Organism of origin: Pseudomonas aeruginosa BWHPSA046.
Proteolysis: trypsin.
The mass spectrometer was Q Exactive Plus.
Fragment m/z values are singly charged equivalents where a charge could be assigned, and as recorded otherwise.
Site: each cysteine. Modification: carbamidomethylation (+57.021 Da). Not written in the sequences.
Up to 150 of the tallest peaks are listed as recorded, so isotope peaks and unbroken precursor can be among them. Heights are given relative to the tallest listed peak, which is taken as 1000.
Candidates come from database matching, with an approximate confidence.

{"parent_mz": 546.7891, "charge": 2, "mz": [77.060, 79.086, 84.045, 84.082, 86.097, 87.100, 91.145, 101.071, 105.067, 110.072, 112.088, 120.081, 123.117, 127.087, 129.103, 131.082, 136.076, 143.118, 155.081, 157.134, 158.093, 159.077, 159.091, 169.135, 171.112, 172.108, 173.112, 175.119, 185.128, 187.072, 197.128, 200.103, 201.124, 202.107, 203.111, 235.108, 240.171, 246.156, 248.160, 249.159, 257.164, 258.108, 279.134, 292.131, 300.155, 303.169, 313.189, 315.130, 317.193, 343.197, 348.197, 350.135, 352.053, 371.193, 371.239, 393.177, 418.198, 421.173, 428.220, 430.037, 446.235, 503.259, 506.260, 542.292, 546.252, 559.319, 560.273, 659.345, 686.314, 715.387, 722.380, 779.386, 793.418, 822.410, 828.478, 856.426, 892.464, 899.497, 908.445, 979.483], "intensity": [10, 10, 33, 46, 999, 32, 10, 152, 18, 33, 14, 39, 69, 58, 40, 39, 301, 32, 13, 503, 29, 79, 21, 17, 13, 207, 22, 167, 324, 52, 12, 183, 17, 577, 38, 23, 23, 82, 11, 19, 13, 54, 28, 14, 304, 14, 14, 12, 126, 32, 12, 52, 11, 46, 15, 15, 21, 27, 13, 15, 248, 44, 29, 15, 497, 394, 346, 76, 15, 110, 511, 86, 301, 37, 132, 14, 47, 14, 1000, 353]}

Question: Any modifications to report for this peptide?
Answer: None to report.

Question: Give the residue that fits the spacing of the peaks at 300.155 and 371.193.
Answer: The peaks are 71.038 apart, matching alanine (A) with residue mass 71.037.

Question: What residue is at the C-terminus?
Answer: R = arginine.

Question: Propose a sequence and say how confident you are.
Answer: LADAYLEAAR
Estimated confidence: very high
Could also be: none close

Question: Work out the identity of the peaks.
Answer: [(84.045, "immonium E-H2O"), (86.097, "immonium L/I"), (87.100, "immonium L/I+i"), (112.088, "immonium R-NH3"), (136.076, "immonium Y"), (157.134, "a2"), (158.093, "y1-NH3"), (159.077, "AD-CO internal"), (175.119, "y1"), (185.128, "b2"), (187.072, "AD internal"), (235.108, "AY internal"), (246.156, "y2"), (258.108, "ADA internal"), (300.155, "b3"), (317.193, "y3"), (343.197, "a4"), (350.135, "DAY internal"), (371.193, "b4"), (421.173, "ADAY internal"), (428.220, "y4-H2O"), (446.235, "y4"), (542.292, "y5-NH3"), (559.319, "y5"), (722.380, "y6"), (793.418, "y7"), (908.445, "y8"), (979.483, "y9")]

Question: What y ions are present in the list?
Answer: y1, y2, y3, y4, y5, y6, y7, y8 and y9.